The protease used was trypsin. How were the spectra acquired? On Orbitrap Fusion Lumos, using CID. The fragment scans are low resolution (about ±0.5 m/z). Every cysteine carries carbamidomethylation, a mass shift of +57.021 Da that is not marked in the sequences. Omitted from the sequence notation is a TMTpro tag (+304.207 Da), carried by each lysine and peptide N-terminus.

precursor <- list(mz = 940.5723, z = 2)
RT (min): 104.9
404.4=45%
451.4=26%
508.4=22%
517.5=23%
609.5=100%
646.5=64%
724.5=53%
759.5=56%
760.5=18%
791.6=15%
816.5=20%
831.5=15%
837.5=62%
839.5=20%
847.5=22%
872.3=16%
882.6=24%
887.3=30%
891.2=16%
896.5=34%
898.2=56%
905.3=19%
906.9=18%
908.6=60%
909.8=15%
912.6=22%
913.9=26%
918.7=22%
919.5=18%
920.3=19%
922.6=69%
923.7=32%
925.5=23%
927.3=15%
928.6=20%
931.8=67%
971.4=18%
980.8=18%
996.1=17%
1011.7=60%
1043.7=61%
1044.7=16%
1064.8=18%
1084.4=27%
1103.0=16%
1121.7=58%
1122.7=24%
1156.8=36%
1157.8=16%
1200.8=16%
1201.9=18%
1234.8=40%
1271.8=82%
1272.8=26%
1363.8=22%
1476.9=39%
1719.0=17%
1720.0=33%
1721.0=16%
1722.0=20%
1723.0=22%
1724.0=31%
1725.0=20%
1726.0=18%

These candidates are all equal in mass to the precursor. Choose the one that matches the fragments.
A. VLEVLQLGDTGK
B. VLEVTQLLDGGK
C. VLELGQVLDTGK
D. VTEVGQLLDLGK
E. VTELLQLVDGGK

Selected: C, VLELGQVLDTGK. A count of matched b and y ions gives 12 for A, 10 for B, 18 for C, 5 for D and 5 for E.

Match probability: 0.99
Ions assigned: b1 at 404.4; y1 at 451.4; y2 at 508.4; b2 at 517.5; y3 at 609.5; b3 at 646.5; y4 at 724.5; b4 at 759.5; b4 isotope at 760.5; b5 at 816.5; y5 at 837.5; p-H2O 2+ at 931.8; b7 at 1043.7; b7 isotope at 1044.7; y8 at 1121.7; y8 isotope at 1122.7; b8 at 1156.8; b8 isotope at 1157.8; y9 at 1234.8; b9 at 1271.8; b9 isotope at 1272.8; y10 at 1363.8; y11 at 1476.9